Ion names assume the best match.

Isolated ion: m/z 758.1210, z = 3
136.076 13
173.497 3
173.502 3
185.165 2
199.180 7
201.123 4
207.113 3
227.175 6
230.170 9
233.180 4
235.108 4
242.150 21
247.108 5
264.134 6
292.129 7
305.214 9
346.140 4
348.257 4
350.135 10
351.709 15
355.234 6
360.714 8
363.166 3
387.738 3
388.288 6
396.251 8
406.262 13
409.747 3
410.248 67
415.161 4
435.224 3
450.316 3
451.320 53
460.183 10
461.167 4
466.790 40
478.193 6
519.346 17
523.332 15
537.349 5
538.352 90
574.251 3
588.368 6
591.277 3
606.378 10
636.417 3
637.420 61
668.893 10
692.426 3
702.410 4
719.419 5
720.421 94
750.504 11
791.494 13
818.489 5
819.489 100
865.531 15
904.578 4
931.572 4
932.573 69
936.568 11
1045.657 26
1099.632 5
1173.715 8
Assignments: 451.320 [y1], 538.352 [y2], 637.420 [y3], 750.504 [y4], 865.531 [y5], 936.568 [y6], 1099.632 [y7], 406.262 [b1], 519.346 [b2], 606.378 [b3], 720.421 [b4], 819.489 [b5], 932.573 [b6], 1045.657 [b7], 1173.715 [b8], 588.368 [b3-H2O], 702.410 [b4-H2O], 692.426 [a4], 791.494 [a5], 904.578 [a6], 199.180 [internal LL-CO], 201.123 [internal IS], 207.113 [internal YA-CO], 227.175 [internal LL], 235.108 [internal YA], 242.150 [internal LQ], 264.134 [internal QY-CO], 292.129 [internal QY], 350.135 [internal YAD], 355.234 [internal LLQ], 363.166 [internal QYA], 478.193 [internal QYAD], 136.076 [imm. Y], 305.214 [tag ion]
Match: [+304.2071]-TISNVLLQYADIVSK[+304.2071] [high, 99%]
Molecular formula: C91[13C]14H176N20[15N]4O30
Error: +3.4 ppm
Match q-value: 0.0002
Taxon: Rattus norvegicus
Measured neutral mass: 2271.341 Da

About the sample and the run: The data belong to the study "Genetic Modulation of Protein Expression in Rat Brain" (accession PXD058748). In terms of species, the sample is from Rattus norvegicus. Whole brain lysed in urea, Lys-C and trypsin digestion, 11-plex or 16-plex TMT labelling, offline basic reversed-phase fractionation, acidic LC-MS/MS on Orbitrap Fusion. Sample conditions: material: whole brain. Digestion of the proteins employed trypsin. Recorded with HCD fragmentation (instrument: Orbitrap Fusion).